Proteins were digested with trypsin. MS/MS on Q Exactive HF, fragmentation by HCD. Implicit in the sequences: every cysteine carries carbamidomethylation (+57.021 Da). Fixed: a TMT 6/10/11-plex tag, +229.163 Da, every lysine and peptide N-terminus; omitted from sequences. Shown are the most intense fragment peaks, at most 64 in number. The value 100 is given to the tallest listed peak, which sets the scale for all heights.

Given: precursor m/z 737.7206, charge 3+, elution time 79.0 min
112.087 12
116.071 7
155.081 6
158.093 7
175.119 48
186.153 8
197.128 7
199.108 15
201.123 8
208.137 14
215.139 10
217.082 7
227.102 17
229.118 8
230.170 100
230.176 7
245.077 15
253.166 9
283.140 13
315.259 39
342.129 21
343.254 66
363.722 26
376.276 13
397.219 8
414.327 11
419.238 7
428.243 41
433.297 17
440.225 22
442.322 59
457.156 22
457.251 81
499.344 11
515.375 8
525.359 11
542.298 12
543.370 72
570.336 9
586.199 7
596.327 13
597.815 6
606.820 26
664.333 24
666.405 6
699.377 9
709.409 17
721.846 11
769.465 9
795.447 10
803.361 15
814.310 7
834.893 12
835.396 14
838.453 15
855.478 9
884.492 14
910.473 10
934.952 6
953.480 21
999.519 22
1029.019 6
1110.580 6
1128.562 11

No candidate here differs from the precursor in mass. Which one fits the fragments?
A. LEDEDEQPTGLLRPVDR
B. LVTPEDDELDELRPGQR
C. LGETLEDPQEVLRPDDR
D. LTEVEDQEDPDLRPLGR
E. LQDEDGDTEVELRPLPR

The answer is LVTPEDDELDELRPGQR, option B.

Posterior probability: 99%
Annotation: R-NH3 immonium 112.087; internal-PG 155.081; y1-NH3 158.093; y1 175.119; internal-TP 199.108; internal-VT 201.123; internal-ED-CO 217.082; internal-PE 227.102; internal-LD 229.118; tag ion 230.170; internal-ED 245.077; internal-PGQ 283.140; a1 315.259; internal-PED 342.129; b1 343.254; y6++ 363.722; a2 414.327; y7-H2O++ 419.238; y7++ 428.243; y4-NH3 440.225; b2 442.322; internal-PEDD 457.156; y4 457.251; a3 515.375; b3-H2O 525.359; y9++ 542.298; b3 543.370; internal-PEDDE 586.199; y5-NH3 596.327; y10-H2O++ 597.815; y10++ 606.820; y11++ 664.333; y6-NH3 709.409; y12++ 721.846; b5 769.465; y14++ 834.893; y14++ isotope 835.396; y7-NH3 838.453; y7 855.478; b6 884.492; y16++ 934.952; y8-NH3 953.480; b7 999.519; b8 1128.562